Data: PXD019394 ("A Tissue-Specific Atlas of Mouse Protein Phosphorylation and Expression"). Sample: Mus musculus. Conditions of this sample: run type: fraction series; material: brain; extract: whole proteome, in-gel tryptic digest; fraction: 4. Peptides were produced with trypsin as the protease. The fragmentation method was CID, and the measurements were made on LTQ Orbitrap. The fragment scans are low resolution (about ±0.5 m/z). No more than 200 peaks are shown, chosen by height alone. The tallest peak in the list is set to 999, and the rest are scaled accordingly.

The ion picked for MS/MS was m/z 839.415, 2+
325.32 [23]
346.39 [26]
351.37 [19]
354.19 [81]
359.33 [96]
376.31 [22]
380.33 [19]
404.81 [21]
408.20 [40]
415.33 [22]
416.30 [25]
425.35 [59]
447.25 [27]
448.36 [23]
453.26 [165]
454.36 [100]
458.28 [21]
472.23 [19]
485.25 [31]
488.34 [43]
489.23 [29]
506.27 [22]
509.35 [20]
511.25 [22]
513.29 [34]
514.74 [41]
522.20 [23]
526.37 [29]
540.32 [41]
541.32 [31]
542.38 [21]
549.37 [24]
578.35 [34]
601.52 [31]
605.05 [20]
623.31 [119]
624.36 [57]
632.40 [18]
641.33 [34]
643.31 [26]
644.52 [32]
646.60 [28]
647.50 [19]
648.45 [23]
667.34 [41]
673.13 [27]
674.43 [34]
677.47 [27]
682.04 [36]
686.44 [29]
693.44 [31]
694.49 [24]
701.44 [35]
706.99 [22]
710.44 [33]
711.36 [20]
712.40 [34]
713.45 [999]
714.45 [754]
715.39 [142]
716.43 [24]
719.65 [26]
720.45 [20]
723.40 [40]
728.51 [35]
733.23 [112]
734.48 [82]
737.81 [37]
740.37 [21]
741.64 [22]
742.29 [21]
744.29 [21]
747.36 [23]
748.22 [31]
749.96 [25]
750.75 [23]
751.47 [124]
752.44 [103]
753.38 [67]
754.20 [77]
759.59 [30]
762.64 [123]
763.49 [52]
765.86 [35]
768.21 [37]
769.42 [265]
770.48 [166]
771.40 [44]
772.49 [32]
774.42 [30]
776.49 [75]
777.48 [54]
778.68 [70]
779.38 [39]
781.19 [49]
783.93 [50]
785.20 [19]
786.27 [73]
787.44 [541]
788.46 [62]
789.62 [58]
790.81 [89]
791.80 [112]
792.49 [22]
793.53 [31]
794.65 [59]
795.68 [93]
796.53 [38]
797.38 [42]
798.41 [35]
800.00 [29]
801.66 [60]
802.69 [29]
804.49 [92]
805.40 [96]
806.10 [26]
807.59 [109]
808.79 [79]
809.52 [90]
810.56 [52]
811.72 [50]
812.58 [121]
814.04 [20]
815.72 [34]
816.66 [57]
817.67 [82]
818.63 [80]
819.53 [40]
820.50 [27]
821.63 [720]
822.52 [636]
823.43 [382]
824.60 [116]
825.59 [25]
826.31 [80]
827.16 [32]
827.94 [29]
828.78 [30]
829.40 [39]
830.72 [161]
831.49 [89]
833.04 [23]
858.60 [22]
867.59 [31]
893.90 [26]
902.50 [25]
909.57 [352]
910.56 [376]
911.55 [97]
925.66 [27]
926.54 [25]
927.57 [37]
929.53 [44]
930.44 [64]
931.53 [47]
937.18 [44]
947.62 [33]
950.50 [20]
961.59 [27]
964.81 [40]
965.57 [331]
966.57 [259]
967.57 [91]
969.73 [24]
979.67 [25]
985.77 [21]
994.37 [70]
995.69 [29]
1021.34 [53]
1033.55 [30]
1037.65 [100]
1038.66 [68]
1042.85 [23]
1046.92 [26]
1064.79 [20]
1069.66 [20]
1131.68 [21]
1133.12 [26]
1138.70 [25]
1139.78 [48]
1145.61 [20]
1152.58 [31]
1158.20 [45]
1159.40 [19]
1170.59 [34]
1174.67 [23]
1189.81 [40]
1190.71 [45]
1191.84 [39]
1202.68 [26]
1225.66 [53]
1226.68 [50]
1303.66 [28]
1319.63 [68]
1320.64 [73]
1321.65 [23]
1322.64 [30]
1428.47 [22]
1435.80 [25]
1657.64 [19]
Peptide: (pyro)-QNQVSTQPVPQEPSR
Chance of being right: 99%
Lower-ranked matches: none in contention
Modifications: cyclisation to pyroglutamate on the N-terminus | Elemental formula: C70H112N22O26 | Theoretical neutral mass: 1676.8118 Da | Intensity explained: 28% | Cleavages seen: 9 of 14 | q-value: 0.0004 | Protein: Catenin delta-2 (Ctnnd2, O35927) | Organism: Mus musculus | Measured neutral mass: 1676.815 Da | Order not fixed by the main ion series: Q1-Q3, P10-Q11, P13-R15
Fragment matches: 354.19: b3; 359.33: y3; 425.35: a4; 453.26: b4; 488.34: y4; 540.32: b5; 623.31: b6-H2O; 641.33: b6; 713.45: y6; 751.47: b7-H2O; 769.42: b7; 770.48: b7 13C; 812.58: y7; 830.72: precursor-H2O 2+; 909.57: y8; 947.62: b9-H2O; 965.57: b9; 966.57: b9 13C; 1037.65: y9; 1038.66: y9 13C; 1138.70: y10; 1190.71: b11; 1191.84: b11 13C; 1225.66: y11; 1226.68: y11 13C; 1319.63: b12; 1435.80: y13-NH3